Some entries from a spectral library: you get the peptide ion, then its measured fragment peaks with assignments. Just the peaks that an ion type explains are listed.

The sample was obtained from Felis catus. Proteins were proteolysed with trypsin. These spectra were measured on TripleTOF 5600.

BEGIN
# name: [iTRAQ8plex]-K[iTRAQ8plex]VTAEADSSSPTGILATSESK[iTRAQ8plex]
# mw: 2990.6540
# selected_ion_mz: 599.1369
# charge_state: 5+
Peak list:
102.054,20 = immonium E
256.128,43 = internal PTG
305.210,24 = cleaved tag
369.202,24 = y4-NH3++
451.314,100 = y1
469.316,21 = b3++
482.296,19 = internal PTGIL
538.356,97 = y2
667.400,27 = y3
705.894,29 = b8++
737.521,50 = b1
740.417,41 = b9-H2O++
808.592,22 = a2
836.571,53 = b2
919.628,30 = b3-H2O
1008.662,44 = b4
1137.716,76 = b5
1208.739,36 = b6
1323.762,79 = b7
1566.857,46 = b10-H2O
1584.866,29 = b10
END
Certainty: very strong

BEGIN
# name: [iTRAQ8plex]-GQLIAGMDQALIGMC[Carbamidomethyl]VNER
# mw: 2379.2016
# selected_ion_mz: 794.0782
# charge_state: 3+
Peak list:
175.121,35 = y1
304.161,25 = y2
401.184,16 = y3-NH3
462.297,14 = a2
490.285,35 = b2
575.375,15 = a3
603.367,50 = b3
716.455,47 = b4
787.485,30 = b5
808.358,14 = y6
844.514,65 = b6
865.360,100 = y7
975.543,18 = b7
978.426,35 = y8
1091.535,22 = y9
1162.591,14 = y10
1218.650,20 = b9
1289.674,28 = b10
END
Certainty: very strong

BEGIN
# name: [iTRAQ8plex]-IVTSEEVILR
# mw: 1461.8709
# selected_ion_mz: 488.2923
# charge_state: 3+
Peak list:
102.054,5 = immonium E
158.092,7 = y1-NH3
171.076,11 = internal TS-H2O
175.117,36 = y1
183.112,6 = internal VT-H2O
189.087,12 = internal TS
199.069,5 = internal SE-H2O
199.179,6 = internal IL-CO
201.121,9 = internal VT
217.082,12 = internal SE
227.175,4 = internal IL
229.118,8 = internal EV
231.096,3 = internal EE-CO
241.081,5 = internal EE-H2O
259.092,10 = internal EE
271.177,21 = y2-NH3
288.204,17 = y2
328.115,4 = internal SEE-H2O
346.122,13 = internal SEE
384.260,6 = y3-NH3
390.297,19 = a1
401.288,21 = y3
418.295,100 = b1
445.194,7 = internal SEEV
500.356,29 = y4
517.362,17 = b2
600.399,10 = b3-H2O
611.391,5 = y5-H2O
629.395,27 = y5
740.438,6 = y6-H2O
758.443,19 = y6
845.470,30 = y7
946.517,15 = y8
END
Certainty: very strong

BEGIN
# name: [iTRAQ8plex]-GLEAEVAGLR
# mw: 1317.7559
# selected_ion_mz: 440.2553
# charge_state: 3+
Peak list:
102.055,25 = immonium E
158.095,20 = y1-NH3
175.117,56 = y1
345.224,21 = y3
362.232,100 = b1
416.259,38 = y4
447.321,30 = a2
475.321,16 = b2
515.333,37 = y5
604.350,25 = b3
675.407,20 = b4
715.399,20 = y7
END
Certainty: very strong

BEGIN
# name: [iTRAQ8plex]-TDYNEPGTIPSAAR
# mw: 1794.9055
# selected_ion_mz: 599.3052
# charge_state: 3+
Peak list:
136.074,45 = immonium Y
158.090,19 = y1-NH3
175.120,29 = y1
406.254,22 = b1
501.274,37 = y5
521.286,100 = b2
684.344,17 = b3
772.426,51 = y8
798.395,65 = b4
869.494,43 = y9
927.439,19 = b5
981.490,6 = y10-NH3
1165.526,6 = b8-NH3
END
Certainty: very strong